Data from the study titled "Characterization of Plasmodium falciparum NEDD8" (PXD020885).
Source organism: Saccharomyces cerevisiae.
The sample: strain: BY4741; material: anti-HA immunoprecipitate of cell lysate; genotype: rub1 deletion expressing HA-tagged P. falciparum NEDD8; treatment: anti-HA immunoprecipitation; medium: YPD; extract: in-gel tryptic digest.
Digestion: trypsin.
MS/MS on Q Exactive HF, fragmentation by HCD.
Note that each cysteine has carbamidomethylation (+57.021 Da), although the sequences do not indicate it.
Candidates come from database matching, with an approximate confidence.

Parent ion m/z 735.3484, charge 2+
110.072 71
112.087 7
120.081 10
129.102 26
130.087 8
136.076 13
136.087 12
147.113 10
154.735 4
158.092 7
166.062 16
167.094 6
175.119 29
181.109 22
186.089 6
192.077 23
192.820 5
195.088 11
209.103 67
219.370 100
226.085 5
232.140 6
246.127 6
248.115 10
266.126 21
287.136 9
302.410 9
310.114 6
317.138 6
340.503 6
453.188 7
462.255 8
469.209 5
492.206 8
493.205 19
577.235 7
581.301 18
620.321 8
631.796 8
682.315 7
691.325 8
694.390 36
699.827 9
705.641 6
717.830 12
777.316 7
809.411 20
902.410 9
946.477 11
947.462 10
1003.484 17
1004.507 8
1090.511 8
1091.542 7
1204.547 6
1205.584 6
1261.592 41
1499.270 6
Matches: {"AHGNSGHDITTFGR": 0.99}
Formula: C61H92N22O21; Monoisotopic mass: 1468.6807 Da; Precursor mass error: +1.0 ppm; Protein: GPI transamidase component GAA1 (GAA1, P39012); Position in protein: 307-320; Organism: Saccharomyces cerevisiae; Precursor neutral mass: 1468.682 Da; Stretches of unproven order: T10-F12
Ions assigned:
110.07: immonium H
112.09: immonium R-NH3
120.08: immonium F
158.09: y1-NH3+
167.09: int. HG-CO
175.12: y1+
181.11: a2+
195.09: int. HG
209.10: b2+
232.14: y2+
248.12: b3-H2O+
266.13: b3+
310.11: int. GHD
581.30: y5+
691.33: y13-NH3++
694.39: y6+
699.83: y13++
809.41: y7+
946.48: y8+
1003.48: y9+
1090.51: y10+
1204.55: y11+
1261.59: y12+